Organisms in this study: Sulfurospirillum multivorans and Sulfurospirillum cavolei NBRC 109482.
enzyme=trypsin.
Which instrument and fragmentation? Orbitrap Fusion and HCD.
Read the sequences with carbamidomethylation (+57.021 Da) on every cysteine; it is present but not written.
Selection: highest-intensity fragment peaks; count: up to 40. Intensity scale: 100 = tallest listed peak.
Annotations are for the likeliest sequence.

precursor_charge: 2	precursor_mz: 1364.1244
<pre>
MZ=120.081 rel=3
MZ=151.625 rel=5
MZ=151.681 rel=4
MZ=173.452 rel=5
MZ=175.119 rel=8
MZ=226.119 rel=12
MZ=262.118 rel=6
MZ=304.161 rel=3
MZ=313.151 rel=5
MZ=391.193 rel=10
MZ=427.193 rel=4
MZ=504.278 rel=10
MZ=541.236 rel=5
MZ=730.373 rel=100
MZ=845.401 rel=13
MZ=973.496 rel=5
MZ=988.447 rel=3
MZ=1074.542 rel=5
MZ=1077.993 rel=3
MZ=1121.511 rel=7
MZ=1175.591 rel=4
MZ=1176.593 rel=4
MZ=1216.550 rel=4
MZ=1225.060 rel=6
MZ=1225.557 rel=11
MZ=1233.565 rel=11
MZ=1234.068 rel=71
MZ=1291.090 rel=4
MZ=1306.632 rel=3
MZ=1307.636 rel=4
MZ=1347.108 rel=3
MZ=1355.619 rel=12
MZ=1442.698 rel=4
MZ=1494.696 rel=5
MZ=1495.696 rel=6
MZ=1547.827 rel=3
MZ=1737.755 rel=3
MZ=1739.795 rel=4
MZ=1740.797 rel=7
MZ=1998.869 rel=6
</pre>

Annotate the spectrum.
m/z 175.119: y1
m/z 304.161: y2
m/z 391.193: y3
m/z 504.278: y4
m/z 730.373: y6
m/z 845.401: y7
m/z 973.496: y8
m/z 1074.542: y9
m/z 1175.591: y10
m/z 1306.632: y11
m/z 1494.696: y13
m/z 1739.795: y16
m/z 262.118: b2
m/z 988.447: b9
m/z 1225.060: y23-NH3²⁺
m/z 1355.619: precursor-NH3²⁺
m/z 226.119: internal PQ
m/z 313.151: internal PQS
m/z 427.193: internal NPQS
m/z 541.236: internal PQSNN
m/z 120.081: immonium F
m/z 1176.593: y10 M+1
m/z 1225.557: y23-NH3²⁺ M+1
m/z 1307.636: y11 M+1
m/z 1495.696: y13 M+1
m/z 1740.797: y16 M+1

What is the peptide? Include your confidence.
{"FNPQSNNSVSSAGMMTTKDPELSER": "near certain"}